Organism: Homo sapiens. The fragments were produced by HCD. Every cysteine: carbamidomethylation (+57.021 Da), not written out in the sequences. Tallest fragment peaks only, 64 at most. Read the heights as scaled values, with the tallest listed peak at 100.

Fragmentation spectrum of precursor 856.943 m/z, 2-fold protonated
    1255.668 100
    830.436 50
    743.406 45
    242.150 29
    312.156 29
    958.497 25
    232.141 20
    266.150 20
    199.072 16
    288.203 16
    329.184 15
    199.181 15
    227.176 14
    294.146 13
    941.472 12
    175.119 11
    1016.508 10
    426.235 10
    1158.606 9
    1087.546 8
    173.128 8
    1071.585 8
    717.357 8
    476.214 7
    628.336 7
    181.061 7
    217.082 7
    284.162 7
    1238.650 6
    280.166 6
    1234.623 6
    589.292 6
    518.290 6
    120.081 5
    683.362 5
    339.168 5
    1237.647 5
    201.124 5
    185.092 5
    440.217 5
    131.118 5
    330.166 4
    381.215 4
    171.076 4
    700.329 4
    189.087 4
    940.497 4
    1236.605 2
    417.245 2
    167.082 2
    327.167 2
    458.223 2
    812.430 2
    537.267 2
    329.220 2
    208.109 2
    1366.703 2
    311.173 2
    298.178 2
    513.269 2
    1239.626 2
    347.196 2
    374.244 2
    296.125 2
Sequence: ESLQPSLQSPQTELR
P(correct): 99%
Formula: C72H121N21O27; Calculated monoisotopic mass: 1711.8741 Da; Explained intensity: 72%; From protein: Kelch-like protein 22 (KLHL22, Q53GT1); Location: 280-294; Neutral mass: 1711.871 Da; Order not fixed by the main ion series: E1-S2, P10-Q11
Labelled peaks: 167.082 int(PS-H2O) | 173.128 int(SL-CO) | 175.119 y1 | 185.092 int(PS) | 189.087 a2 | 199.072 b2-H2O | 201.124 int(SL) | 217.082 b2 | 242.150 int(LQ) | 280.166 int(PSL-H2O) | 288.203 y2 | 298.178 int(PSL) | 311.173 int(SLQ-H2O) | 312.156 b3-H2O | 327.167 int(PQT) | 329.184 int(SLQ) | 330.166 b3 | 417.245 y3 | 426.235 int(SLQP) | 440.217 b4-H2O | 458.223 b4 | 513.269 int(PSLQS) | 518.290 y4 | 537.267 b5-H2O | 628.336 y11^2 | 683.362 y12-H2O^2 | 743.406 y6 | 812.430 y7-H2O | 830.436 y7 | 941.472 y8-NH3 | 958.497 y8 | 1071.585 y9 | 1158.606 y10 | 1237.647 y11-H2O | 1238.650 y11-H2O 13C | 1255.668 y11 | 1366.703 y12-NH3